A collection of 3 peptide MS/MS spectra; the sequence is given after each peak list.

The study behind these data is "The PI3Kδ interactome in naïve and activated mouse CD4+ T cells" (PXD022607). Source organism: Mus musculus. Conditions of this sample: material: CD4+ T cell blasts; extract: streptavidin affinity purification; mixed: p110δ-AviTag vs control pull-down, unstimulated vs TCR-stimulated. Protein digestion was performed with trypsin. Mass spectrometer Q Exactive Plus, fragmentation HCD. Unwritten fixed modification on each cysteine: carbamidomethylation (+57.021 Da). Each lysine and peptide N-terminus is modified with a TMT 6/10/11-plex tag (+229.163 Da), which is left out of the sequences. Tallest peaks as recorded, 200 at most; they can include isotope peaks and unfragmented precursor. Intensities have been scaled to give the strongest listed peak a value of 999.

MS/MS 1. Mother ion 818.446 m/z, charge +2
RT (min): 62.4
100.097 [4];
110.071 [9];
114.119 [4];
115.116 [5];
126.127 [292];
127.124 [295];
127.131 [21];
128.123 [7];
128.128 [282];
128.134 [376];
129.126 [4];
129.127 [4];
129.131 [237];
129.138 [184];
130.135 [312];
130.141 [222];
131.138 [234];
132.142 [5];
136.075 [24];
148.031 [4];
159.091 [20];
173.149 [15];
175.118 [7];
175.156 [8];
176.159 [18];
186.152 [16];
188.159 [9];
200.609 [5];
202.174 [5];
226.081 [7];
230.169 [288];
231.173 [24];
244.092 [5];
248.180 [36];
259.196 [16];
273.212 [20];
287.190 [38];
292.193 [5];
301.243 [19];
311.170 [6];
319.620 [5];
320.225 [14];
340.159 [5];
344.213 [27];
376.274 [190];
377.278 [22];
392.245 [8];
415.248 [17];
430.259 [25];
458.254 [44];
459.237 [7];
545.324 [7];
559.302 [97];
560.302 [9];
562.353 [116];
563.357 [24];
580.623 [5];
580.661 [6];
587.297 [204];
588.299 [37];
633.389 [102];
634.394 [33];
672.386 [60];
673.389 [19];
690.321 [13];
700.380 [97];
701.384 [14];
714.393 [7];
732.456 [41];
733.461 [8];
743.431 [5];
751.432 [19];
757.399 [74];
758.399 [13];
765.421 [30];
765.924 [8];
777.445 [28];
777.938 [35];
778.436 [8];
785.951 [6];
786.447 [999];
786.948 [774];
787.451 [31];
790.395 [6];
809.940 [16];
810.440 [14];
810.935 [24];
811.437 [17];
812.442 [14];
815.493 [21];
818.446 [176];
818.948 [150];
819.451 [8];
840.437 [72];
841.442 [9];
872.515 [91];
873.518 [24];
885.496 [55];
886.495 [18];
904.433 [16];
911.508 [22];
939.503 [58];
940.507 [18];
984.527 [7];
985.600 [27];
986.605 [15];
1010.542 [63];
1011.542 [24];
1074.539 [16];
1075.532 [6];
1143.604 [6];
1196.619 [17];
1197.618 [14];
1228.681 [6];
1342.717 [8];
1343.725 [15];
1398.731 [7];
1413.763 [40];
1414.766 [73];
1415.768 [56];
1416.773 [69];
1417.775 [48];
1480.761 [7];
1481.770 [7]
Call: GGNEIGM[Oxidation]VAWK [confident, 99%]
Assignments:
ion	m/z
y1	376.27
y2	562.35
y3	633.39
y4	732.46
b1	287.19
b2	344.21
b3	458.25
b4	587.30
b5	700.38
b6	757.40
b7	904.43
b9	1074.54
y2-NH3	545.32
y5-CH4SO	815.49
y6-CH4SO	872.52
y7-CH4SO	985.60
y9-CH4SO	1228.68
b7-CH4SO	840.44
b8-CH4SO	939.50
b9-CH4SO	1010.54
b10-CH4SO	1196.62
a1	259.20
a3	430.26
a4	559.30
a5	672.39
prec-CH4SO++	786.45
prec-NH3++	809.94
prec++	818.45
immonium W	159.09
intact tag	230.17
tag reporter	126.13
tag reporter	127.12
tag reporter	127.13
tag reporter	128.12
tag reporter	128.13
tag reporter	128.13
tag reporter	129.13
tag reporter	129.13
tag reporter	129.13
tag reporter	129.14
tag reporter	130.14
tag reporter	130.14
tag reporter	131.14
tag reporter isotope	132.14
intact tag isotope	231.17
y1 isotope	377.28
a4 isotope	560.30
y2 isotope	563.36
b4 isotope	588.30
y3 isotope	634.39
a5 isotope	673.39
b5 isotope	701.38
y4 isotope	733.46
b6 isotope	758.40
prec-CH4SO++ isotope	786.95
prec-CH4SO++ 2nd isotope	787.45
prec-NH3++ isotope	810.44
prec-NH3++ 2nd isotope	810.94
prec-NH3++ 3rd isotope	811.44
prec++ isotope	818.95
prec++ 2nd isotope	819.45
b7-CH4SO isotope	841.44
y6-CH4SO isotope	873.52
b8-CH4SO isotope	940.51
y7-CH4SO isotope	986.61
b9-CH4SO isotope	1011.54
b10-CH4SO isotope	1197.62

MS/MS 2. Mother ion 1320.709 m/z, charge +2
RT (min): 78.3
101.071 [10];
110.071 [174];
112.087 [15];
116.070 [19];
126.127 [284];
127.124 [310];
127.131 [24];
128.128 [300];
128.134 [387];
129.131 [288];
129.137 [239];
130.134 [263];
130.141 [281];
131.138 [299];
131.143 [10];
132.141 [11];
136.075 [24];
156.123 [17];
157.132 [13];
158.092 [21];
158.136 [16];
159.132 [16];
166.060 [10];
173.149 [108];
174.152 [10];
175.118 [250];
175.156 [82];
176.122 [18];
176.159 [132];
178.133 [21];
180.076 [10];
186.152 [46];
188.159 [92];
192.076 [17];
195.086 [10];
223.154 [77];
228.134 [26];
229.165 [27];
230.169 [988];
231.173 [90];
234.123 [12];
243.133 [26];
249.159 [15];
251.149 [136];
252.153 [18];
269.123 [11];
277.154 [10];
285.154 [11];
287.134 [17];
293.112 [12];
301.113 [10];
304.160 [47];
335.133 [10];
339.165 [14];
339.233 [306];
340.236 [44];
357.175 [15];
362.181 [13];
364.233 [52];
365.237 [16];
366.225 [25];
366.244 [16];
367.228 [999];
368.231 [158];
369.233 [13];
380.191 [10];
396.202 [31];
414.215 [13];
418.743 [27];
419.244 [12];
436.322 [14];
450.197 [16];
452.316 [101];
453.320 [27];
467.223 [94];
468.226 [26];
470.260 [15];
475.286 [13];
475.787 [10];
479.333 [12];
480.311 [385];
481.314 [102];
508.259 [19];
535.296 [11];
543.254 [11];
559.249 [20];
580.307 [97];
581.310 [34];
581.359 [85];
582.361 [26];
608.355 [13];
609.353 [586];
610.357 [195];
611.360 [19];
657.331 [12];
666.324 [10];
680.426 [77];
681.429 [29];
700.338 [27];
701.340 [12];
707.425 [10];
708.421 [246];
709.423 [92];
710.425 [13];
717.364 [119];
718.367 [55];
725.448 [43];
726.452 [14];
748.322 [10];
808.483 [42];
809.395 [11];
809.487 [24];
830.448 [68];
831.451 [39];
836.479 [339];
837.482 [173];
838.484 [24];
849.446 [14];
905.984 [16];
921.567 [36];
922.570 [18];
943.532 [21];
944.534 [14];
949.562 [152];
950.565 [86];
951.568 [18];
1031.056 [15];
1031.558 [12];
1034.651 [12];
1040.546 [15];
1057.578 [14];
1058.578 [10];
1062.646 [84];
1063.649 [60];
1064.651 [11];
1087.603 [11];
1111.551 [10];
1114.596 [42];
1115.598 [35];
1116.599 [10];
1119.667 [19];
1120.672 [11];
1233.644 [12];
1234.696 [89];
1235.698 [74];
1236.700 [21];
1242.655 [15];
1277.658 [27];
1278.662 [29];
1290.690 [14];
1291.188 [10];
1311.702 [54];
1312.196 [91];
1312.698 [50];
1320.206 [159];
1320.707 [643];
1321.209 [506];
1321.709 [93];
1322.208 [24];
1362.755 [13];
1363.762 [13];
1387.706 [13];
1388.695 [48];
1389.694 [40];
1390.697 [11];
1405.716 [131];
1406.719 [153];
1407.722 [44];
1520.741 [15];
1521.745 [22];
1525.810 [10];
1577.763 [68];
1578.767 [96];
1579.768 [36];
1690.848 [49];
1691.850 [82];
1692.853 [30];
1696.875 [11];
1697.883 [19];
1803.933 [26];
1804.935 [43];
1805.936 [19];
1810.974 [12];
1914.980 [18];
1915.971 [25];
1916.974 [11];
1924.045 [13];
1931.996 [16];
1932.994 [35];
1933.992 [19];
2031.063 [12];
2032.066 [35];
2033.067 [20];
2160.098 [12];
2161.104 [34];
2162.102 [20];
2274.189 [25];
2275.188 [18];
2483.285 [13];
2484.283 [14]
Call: HIEVQILGDQYGNILHLYER isolated at M+1 [confident, 99%]
Assignments:
ion	m/z
y1	175.12
y2	304.16
y3	467.22
y4	580.31
y5	717.36
y6	830.45
y7	943.53
y8	1057.58
y9	1114.60
y10	1277.66
y11	1405.72
y12	1520.74
y13	1577.76
y14	1690.85
y15	1803.93
y16	1932.00
y17	2031.06
y18	2160.10
b1	367.23
b2	480.31
b3	609.35
b4	708.42
b5	836.48
b6	949.56
b7	1062.65
b8	1119.67
b9	1234.70
b10	1362.76
b11	1525.81
b13	1696.88
y1-NH3	158.09
y2-NH3	287.13
y3-NH3	450.20
y5-NH3	700.34
y8-NH3	1040.55
y11-H2O	1387.71
y11-NH3	1388.70
a1	339.23
a2	452.32
a3	581.36
a4	680.43
a5	808.48
a6	921.57
a7	1034.65
prec-NH3++	1311.70
prec++	1320.21
int LH-CO	223.15
int VQ	228.13
int IE	243.13
int LY-CO	249.16
int LH	251.15
int LY	277.15
int GNI	285.15
int YE	293.11
int GDQ	301.11
int YGN	335.13
int EVQ-H2O	339.17
int EVQ	357.18
int ILH	364.23
int IEVQ	470.26
int HLYE	543.25
immonium Q	101.07
immonium H	110.07
immonium R-NH3	112.09
immonium Y	136.08
intact tag	230.17
tag reporter	126.13
tag reporter	127.12
tag reporter	127.13
tag reporter	128.13
tag reporter	128.13
tag reporter	129.13
tag reporter	129.14
tag reporter	130.13
tag reporter	130.14
tag reporter	131.14
tag reporter	131.14
tag reporter isotope	132.14
y1 isotope	176.12
intact tag isotope	231.17
int LH isotope	252.15
a1 isotope	340.24
int ILH isotope	365.24
b1 isotope	368.23
b1 2nd isotope	369.23
a2 isotope	453.32
y3 isotope	468.23
b2 isotope	481.31
y4 isotope	581.31
a3 isotope	582.36
b3 isotope	610.36
b3 2nd isotope	611.36
a4 isotope	681.43
y5-NH3 isotope	701.34
b4 isotope	709.42
b4 2nd isotope	710.43
y5 isotope	718.37
a5 isotope	809.49
y6 isotope	831.45
b5 isotope	837.48
b5 2nd isotope	838.48
a6 isotope	922.57
y7 isotope	944.53
b6 isotope	950.57
b6 2nd isotope	951.57
y8 isotope	1058.58
b7 isotope	1063.65
b7 2nd isotope	1064.65
y9 isotope	1115.60
y9 2nd isotope	1116.60
b8 isotope	1120.67
b9 isotope	1235.70
b9 2nd isotope	1236.70
y10 isotope	1278.66
prec-NH3++ isotope	1312.20
prec-NH3++ 2nd isotope	1312.70
prec++ isotope	1320.71
prec++ 2nd isotope	1321.21
prec++ 3rd isotope	1321.71
b10 isotope	1363.76
y11-NH3 isotope	1389.69
y11-NH3 2nd isotope	1390.70
y11 isotope	1406.72
y11 2nd isotope	1407.72
y12 isotope	1521.75
y13 isotope	1578.77
y13 2nd isotope	1579.77
y14 isotope	1691.85
y14 2nd isotope	1692.85
b13 isotope	1697.88
y15 isotope	1804.94
y15 2nd isotope	1805.94
y16 isotope	1932.99
y16 2nd isotope	1933.99
y17 isotope	2032.07
y17 2nd isotope	2033.07
y18 isotope	2161.10
y18 2nd isotope	2162.10

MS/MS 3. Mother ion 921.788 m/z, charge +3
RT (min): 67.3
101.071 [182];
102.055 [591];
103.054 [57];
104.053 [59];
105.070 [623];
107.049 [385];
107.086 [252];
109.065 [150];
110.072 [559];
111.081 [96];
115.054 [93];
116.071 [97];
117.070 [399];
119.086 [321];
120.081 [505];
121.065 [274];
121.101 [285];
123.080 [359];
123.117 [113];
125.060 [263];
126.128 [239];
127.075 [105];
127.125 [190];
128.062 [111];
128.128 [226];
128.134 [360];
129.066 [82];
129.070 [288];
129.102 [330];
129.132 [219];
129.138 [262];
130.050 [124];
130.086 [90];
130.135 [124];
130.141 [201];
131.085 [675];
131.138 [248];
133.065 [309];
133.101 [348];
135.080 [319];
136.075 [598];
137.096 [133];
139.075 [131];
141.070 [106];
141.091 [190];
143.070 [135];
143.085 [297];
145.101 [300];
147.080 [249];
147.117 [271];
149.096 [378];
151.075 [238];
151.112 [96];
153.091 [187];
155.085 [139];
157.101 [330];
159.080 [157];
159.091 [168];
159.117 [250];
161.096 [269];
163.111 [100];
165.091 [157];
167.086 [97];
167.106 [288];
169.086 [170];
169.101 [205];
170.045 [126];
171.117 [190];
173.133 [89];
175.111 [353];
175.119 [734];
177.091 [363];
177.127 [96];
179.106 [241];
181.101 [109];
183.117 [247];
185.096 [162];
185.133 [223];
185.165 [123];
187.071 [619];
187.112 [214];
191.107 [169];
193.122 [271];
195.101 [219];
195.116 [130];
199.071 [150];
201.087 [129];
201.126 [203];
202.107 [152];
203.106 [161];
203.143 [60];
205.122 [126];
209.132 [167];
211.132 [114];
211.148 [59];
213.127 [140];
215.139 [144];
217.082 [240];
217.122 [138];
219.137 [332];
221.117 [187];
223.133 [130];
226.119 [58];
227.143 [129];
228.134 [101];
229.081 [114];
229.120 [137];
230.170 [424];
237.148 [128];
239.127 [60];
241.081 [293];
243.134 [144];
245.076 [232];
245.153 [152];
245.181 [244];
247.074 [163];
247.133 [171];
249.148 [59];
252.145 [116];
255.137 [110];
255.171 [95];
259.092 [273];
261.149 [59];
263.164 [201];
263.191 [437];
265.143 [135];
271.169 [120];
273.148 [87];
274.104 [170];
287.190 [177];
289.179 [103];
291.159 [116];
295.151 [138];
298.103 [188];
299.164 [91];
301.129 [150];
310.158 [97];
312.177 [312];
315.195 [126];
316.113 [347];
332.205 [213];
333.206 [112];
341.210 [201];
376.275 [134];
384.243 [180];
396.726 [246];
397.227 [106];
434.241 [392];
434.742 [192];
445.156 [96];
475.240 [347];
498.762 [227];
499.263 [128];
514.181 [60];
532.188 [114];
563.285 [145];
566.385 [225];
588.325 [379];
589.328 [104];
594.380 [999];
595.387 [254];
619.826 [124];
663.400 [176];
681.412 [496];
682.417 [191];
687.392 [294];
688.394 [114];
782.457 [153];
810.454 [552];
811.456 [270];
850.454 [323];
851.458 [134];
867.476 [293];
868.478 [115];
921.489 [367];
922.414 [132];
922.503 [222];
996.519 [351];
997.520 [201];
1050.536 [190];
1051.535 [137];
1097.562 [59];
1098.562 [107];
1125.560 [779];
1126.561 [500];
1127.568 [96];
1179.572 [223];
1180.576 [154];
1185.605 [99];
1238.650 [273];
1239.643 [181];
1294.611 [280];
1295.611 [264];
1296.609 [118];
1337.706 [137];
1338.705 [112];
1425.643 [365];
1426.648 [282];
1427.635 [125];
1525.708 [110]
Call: GPPLSEGEELVMDEEAYVLYHR isolated at M+1 [confident, 99%]
Assignments:
ion	m/z
y1	175.12
y2	312.18
y3	475.24
y4	588.33
y5	687.39
y6	850.45
y8	1050.54
y9	1179.57
y10	1294.61
y11	1425.64
b1	287.19
b2	384.24
b4	594.38
b5	681.41
b6	810.45
b7	867.48
b8	996.52
b9	1125.56
b10	1238.65
b11	1337.71
y2-NH3	295.15
b5-H2O	663.40
a4	566.39
a6	782.46
a9	1097.56
int SEG	274.10
int EGE-H2O	298.10
int EGE	316.11
int EGEE	445.16
immonium E	102.06
immonium M	104.05
immonium H	110.07
immonium Y	136.08
intact tag	230.17
tag reporter	126.13
tag reporter	127.13
tag reporter	128.13
tag reporter	128.13
tag reporter	129.13
tag reporter	129.14
tag reporter	130.14
tag reporter	130.14
tag reporter	131.14
y4 isotope	589.33
b4 isotope	595.39
b5 isotope	682.42
y5 isotope	688.39
b6 isotope	811.46
y6 isotope	851.46
b7 isotope	868.48
b8 isotope	997.52
y8 isotope	1051.54
a9 isotope	1098.56
b9 isotope	1126.56
b9 2nd isotope	1127.57
y9 isotope	1180.58
b10 isotope	1239.64
y10 isotope	1295.61
y10 2nd isotope	1296.61
b11 isotope	1338.71
y11 isotope	1426.65